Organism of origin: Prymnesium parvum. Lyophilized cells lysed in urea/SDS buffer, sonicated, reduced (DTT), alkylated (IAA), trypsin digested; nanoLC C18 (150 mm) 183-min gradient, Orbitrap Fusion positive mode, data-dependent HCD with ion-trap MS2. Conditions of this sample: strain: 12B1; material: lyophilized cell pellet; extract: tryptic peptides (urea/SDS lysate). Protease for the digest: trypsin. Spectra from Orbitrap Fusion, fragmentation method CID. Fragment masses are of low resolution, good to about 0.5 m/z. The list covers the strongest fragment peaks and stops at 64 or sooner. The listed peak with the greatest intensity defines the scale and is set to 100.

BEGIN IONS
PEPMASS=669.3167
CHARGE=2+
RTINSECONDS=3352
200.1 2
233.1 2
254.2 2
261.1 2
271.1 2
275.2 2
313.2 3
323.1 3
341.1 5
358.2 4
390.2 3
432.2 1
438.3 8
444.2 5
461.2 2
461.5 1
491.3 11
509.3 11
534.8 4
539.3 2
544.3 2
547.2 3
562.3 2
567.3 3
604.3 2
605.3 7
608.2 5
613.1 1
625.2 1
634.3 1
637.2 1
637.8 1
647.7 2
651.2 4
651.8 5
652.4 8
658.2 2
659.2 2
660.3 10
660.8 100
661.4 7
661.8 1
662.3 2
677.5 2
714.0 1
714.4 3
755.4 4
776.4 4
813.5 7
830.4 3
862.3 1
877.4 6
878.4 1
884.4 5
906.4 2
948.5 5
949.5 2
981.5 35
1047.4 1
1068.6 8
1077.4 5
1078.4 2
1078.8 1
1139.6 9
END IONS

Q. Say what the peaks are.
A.
- 547.2: y5
- 776.4: y8
- 877.4: y9
- 948.5: y10
- 1077.4: y11
- 261.1: b2
- 390.2: b3
- 461.2: b4
- 906.4: b9
- 358.2: y3-NH3
- 444.2: b4-NH3
- 544.3: b5-H2O
- 660.3: precursor-H2O++
- 949.5: y10 M+1
- 1078.4: y11 M+1

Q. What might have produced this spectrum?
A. IFEATDGGDGSIR - almost certain, 99%

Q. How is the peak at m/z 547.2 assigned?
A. Peak at m/z 547.2, assigned y5: the last 5 residues (DGSIR), charge 1+.

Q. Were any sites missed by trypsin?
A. The peptide contains none.